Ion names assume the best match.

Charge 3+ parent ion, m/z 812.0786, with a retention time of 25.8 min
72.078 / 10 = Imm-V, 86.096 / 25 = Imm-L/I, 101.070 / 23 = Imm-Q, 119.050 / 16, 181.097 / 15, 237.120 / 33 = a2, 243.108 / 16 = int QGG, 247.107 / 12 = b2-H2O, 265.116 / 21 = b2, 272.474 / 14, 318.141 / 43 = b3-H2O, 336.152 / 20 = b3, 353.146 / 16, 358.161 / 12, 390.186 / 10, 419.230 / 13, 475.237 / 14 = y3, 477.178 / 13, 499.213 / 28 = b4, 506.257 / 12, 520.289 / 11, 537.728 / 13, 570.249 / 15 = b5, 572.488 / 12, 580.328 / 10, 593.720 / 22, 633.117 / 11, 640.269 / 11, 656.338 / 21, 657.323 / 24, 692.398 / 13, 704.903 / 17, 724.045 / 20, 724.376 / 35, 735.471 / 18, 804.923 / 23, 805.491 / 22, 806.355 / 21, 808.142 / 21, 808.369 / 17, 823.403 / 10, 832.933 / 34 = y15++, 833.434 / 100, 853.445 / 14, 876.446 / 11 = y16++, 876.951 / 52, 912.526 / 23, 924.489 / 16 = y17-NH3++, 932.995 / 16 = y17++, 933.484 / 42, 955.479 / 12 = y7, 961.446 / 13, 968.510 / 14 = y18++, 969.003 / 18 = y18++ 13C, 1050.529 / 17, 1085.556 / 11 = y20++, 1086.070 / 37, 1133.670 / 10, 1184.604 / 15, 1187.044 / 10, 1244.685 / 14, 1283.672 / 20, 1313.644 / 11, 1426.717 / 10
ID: YTAYAISGPTVQGGLPVFHWNR 90%
Elemental formula: C114H164N30O30
Mass error: -3.7 ppm
Taxon: Equus caballus
Measured neutral mass: 2433.214 Da

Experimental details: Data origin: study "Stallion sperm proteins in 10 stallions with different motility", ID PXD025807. Sample origin: Equus caballus. Recorded for this sample: material: spermatozoa; method: reversed-phase UHPLC, positive ESI, Q-TOF, auto MS/MS, label-free. The digest was prepared with trypsin. Fragmentation method: CID.